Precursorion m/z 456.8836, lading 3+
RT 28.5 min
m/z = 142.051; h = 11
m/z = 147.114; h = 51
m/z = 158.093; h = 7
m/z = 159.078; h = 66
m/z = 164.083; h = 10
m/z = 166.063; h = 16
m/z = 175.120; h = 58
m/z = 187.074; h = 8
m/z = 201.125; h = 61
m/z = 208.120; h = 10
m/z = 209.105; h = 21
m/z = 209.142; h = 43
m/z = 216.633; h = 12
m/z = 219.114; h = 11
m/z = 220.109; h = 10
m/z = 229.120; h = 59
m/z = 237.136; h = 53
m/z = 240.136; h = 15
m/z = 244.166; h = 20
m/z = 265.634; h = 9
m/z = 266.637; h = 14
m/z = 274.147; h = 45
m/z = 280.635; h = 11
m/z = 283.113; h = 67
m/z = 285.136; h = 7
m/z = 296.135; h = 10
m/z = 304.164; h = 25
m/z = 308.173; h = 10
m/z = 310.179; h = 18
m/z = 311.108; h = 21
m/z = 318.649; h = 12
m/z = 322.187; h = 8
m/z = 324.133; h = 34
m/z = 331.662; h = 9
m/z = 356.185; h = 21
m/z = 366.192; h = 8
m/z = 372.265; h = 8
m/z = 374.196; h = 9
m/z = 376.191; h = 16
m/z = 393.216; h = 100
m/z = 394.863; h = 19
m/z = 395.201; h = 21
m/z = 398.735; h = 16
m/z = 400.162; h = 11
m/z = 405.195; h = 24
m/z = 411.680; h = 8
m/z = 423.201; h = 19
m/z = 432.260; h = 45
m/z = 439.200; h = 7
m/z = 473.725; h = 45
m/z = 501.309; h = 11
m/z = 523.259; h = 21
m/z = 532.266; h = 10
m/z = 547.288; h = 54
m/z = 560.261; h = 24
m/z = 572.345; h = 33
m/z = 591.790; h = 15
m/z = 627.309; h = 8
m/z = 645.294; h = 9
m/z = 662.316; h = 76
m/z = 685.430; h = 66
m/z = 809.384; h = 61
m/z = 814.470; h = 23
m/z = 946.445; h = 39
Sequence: N[+0.9840]AHVHFDDKER
Chance of being right: 98%
Lower-ranked matches: none
Monoisotopic mass: 1367.6218 Da; Precursor error: +5.2 ppm; Cleavages seen: 10 of 10; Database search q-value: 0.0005; Residues whose order the peaks leave open: none
Fragment ions:
158.09: y1-NH3
159.08: a2
175.12: y1
187.07: b2
208.12: y3-NH3++
209.11: internal-AH
209.14: internal-HV-CO
216.63: y3++
237.14: internal-HV
265.63: y4-NH3++
274.15: y4++
280.64: b5++
285.14: internal-HF
296.14: a3
304.16: y2
308.17: internal-AHV
324.13: b3
331.66: y5++
374.20: internal-HVH
394.86: y9+++
395.20: y9+++ iso1
400.16: internal-HFD
405.20: y6++
411.68: b7++
423.20: b4
432.26: y3
473.73: y7++
523.26: y8++
532.27: a5
547.29: y4
560.26: b5
591.79: y9++
627.31: y10++
645.29: y5-NH3
662.32: y5
809.38: y6
946.45: y7

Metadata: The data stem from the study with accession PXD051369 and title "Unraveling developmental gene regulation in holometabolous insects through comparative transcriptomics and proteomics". Sample organism: Bombyx mori. Protein digestion was performed with trypsin. Spectra were recorded on Orbitrap Exploris 480 using HCD fragmentation.